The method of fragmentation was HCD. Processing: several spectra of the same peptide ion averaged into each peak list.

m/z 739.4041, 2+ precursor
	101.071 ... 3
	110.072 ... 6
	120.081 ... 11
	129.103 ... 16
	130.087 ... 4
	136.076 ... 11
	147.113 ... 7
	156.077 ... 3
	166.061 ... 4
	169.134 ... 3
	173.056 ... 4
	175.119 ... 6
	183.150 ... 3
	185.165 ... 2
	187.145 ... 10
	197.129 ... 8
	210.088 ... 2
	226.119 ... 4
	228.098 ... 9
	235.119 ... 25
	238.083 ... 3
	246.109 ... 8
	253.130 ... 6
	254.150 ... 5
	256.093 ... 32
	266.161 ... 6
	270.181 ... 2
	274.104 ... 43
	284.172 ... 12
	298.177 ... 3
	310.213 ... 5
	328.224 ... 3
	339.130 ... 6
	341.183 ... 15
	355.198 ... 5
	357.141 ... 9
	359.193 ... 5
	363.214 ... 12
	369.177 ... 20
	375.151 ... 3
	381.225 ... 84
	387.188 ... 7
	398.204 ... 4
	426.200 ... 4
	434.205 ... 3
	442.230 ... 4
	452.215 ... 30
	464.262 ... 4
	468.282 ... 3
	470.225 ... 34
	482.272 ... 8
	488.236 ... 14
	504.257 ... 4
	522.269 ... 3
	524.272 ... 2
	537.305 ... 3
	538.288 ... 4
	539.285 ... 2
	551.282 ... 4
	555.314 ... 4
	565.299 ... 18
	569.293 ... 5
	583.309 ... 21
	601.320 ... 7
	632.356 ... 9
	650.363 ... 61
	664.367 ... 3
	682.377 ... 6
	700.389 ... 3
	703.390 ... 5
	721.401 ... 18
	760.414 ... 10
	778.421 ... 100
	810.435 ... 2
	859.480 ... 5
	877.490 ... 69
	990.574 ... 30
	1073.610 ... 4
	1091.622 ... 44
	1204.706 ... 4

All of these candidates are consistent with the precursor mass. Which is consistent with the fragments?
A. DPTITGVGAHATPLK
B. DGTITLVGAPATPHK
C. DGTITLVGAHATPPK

DGTITLVGAPATPHK (B). b and y ions matched to peaks: 1 for A, 17 for B and 15 for C.

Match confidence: 99%
Fragment assignments: 110.072 imm H; 129.103 y_1-18; 130.087 y_1-17; 147.113 y_1; 173.056 b_2; 226.119 internal GAP; 235.119 internal PH; 246.109 a_3; 256.093 b_3-18; 266.161 y_2-18; 270.181 internal LVG; 274.104 b_3; 284.172 y_2; 310.213 internal ITL-18; 328.224 internal ITL; 341.183 internal APAT; 359.193 a_4; 363.214 y_3-18; 369.177 b_4-18; 381.225 y_3; 387.188 b_4; 464.262 y_4-18; 470.225 b_5-18; 482.272 y_4; 488.236 b_5; 504.257 internal PATPH; 537.305 y_11-18(2+); 583.309 b_6-18; 601.320 b_6; 632.356 y_6-18; 650.363 y_6; 682.377 b_7-18; 700.389 b_7; 703.390 y_7-18; 721.401 y_7; 760.414 y_8-18; 778.421 y_8; 810.435 b_9-18; 859.480 y_9-18; 877.490 y_9; 990.574 y_10; 1073.610 y_11-18; 1091.622 y_11; 1204.706 y_12